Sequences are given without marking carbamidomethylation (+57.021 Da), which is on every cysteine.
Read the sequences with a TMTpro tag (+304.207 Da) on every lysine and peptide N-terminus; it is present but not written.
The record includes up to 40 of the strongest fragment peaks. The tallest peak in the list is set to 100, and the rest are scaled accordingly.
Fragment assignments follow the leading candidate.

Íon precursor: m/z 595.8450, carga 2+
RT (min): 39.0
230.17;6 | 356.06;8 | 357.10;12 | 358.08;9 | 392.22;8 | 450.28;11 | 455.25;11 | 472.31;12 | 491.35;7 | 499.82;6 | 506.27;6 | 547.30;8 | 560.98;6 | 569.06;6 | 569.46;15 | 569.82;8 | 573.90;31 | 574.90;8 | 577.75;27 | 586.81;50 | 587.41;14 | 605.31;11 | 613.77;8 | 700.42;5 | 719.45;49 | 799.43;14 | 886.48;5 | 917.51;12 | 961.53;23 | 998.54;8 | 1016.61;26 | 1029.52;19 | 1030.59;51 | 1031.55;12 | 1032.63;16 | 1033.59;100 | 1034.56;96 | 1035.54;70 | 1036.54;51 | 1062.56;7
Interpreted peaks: {"392.22": "b1", "455.25": "y4-NH3", "472.31": "y4", "506.27": "b2", "586.81": "p-H2O++", "605.31": "b3", "719.45": "b4", "799.43": "y7", "917.51": "b6", "998.54": "b7-H2O", "1016.61": "b7"}
Potential peptides:
#1 SNVNPTVR, 0.99
Mods: only the fixed ones | Monoisotopic mass: 1189.6740 Da | Mass error: +1.2 ppm | Backbone bonds with an ion: 6 of 7 | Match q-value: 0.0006 | Protein: Putative DNA-binding protein (KY5_3491, A0A291Q9Y5) | Taxon: Streptomyces formicae | Peptide ends: one end was not made by the enzyme

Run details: Organism: Streptomyces formicae. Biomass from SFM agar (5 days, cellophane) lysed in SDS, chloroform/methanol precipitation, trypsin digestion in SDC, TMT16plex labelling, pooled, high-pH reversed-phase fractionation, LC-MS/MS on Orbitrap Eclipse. Recorded for this sample: material: whole-cell biomass; medium: SFM agar; time: 5 days growth. Digestion was done with trypsin. MS2 spectra: CID, acquired on Orbitrap Eclipse. MS2 resolution: low (0.5 m/z tolerance).